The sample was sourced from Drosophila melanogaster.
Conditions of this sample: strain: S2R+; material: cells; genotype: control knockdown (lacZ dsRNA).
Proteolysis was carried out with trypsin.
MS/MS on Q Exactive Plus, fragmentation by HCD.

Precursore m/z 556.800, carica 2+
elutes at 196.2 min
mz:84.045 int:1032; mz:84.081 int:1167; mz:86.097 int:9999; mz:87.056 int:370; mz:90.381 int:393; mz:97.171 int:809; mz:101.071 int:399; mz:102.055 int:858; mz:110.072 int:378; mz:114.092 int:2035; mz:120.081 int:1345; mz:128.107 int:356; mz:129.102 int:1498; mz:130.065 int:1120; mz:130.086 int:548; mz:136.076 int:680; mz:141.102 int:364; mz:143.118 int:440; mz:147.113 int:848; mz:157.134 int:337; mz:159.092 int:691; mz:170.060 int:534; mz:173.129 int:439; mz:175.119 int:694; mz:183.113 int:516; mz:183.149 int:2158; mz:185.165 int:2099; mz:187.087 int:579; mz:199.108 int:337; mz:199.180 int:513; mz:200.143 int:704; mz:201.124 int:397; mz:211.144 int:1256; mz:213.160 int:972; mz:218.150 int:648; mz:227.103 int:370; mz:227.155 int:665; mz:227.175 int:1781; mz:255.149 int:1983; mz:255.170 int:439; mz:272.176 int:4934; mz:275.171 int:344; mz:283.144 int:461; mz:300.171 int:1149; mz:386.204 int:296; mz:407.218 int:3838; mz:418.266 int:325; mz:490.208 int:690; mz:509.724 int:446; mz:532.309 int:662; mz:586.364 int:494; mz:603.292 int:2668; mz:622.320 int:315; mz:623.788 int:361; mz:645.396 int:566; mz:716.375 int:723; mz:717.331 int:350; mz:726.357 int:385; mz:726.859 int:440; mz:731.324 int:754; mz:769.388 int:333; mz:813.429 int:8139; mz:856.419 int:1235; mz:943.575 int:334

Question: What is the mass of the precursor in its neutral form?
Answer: M = (m/z − 1.00728) × 2 = 1111.585 Da.

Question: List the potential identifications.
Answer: WLPILSC(+125.05)R (confidence 0.99)

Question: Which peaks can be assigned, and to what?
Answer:
m/z 86.097: Imm-L/I
m/z 159.092: Imm-W
m/z 173.129: internal LS-CO
m/z 175.119: y1
m/z 183.113: internal LS-H2O
m/z 183.149: internal LP-CO
m/z 199.180: internal IL-CO
m/z 201.124: internal LS
m/z 211.144: internal LP
m/z 227.175: internal IL
m/z 272.176: a2
m/z 300.171: b2
m/z 407.218: y6²⁺
m/z 490.208: y3
m/z 603.292: y4
m/z 716.375: y5
m/z 813.429: y6

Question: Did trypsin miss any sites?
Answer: Zero missed sites.

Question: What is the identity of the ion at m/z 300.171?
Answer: m/z 300.171 corresponds to b2, i.e. the first 2 residues (WL), charge 1+.